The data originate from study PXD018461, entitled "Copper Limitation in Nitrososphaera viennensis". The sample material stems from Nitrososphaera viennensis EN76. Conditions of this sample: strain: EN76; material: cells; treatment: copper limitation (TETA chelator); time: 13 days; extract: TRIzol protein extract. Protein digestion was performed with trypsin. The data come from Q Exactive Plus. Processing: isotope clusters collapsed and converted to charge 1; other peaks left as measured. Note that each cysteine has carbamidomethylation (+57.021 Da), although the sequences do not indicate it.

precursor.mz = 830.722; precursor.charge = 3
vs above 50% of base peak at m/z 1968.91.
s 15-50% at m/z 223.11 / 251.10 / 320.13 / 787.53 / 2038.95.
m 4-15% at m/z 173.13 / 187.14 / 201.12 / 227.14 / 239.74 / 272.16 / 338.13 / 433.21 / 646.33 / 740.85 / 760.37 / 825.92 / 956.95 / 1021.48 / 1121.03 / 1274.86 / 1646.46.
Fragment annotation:
y(5)	646.33
y(12)(2+)	740.85
y(14)(2+) +VA	825.92
y(17) +GCT	1968.91
b(2) +SY	251.10
b(3) +S	338.13
b(3)-H2O	320.13
b(4)-H2O	433.21
a(2)	223.11
int SL-CO	173.13
int SL	201.12
int SLA	272.16
Peptide matches:
  SYSLAGCTVAPGFDFRDWEVGR: good
Chemical formula: C111H160N30O34S; Matched intensity: 67%; Bonds covered: 6 of 21; Species: Nitrososphaera viennensis; Order not shown by the fragments: S1-Y2, L4-A5, G6-T8, V9-A10, P11-D17, W18-R22